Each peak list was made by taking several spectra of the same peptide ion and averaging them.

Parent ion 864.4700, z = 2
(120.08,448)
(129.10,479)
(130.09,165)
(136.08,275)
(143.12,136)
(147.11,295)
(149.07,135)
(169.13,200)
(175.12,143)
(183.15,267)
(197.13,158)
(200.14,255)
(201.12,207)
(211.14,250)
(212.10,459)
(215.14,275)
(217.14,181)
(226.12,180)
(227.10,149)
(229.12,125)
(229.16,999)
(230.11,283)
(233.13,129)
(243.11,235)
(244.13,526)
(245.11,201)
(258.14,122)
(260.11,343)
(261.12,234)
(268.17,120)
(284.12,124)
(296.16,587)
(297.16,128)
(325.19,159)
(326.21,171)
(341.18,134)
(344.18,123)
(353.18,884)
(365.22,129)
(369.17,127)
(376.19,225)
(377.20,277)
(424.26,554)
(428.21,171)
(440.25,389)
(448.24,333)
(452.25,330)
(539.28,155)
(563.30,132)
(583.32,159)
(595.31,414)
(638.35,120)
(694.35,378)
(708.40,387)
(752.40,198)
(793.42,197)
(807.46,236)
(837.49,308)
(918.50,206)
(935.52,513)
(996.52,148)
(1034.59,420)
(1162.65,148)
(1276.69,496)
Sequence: Q(pyro)LAGVNQVQVLFATEK (firm, 99%)
Formula: C78H126N20O24 | Monoisotopic mass: 1726.9254 Da | Share of listed intensity explained: 50% | Cleavages seen: 12 of 15
Explained peaks:
(120.08,448) immonium F
(129.10,479) y1-H2O
(130.09,165) y1-NH3
(136.08,275) n/a
(143.12,136) n/a
(147.11,295) y1
(149.07,135) n/a
(169.13,200) n/a
(175.12,143) n/a
(183.15,267) n/a
(197.13,158) a2
(200.14,255) n/a
(201.12,207) n/a
(211.14,250) n/a
(212.10,459) n/a
(215.14,275) n/a
(217.14,181) n/a
(226.12,180) n/a
(227.10,149) n/a
(229.12,125) n/a
(229.16,999) n/a
(230.11,283) n/a
(233.13,129) n/a
(243.11,235) internal-NQ
(244.13,526) n/a
(245.11,201) n/a
(258.14,122) y2-H2O
(260.11,343) n/a
(261.12,234) n/a
(268.17,120) a3
(284.12,124) n/a
(296.16,587) b3
(297.16,128) b3 M+1
(325.19,159) a4
(326.21,171) n/a
(341.18,134) n/a
(344.18,123) n/a
(353.18,884) b4
(365.22,129) n/a
(369.17,127) n/a
(376.19,225) n/a
(377.20,277) y3
(424.26,554) a5
(428.21,171) n/a
(440.25,389) n/a
(448.24,333) y4
(452.25,330) b5
(539.28,155) n/a
(563.30,132) n/a
(583.32,159) n/a
(595.31,414) y5
(638.35,120) n/a
(694.35,378) b7
(708.40,387) y6
(752.40,198) n/a
(793.42,197) b8
(807.46,236) y7
(837.49,308) n/a
(918.50,206) y8-NH3
(935.52,513) y8
(996.52,148) n/a
(1034.59,420) y9
(1162.65,148) y10
(1276.69,496) y11

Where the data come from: Organism(s): Escherichia coli. These are HCD spectra.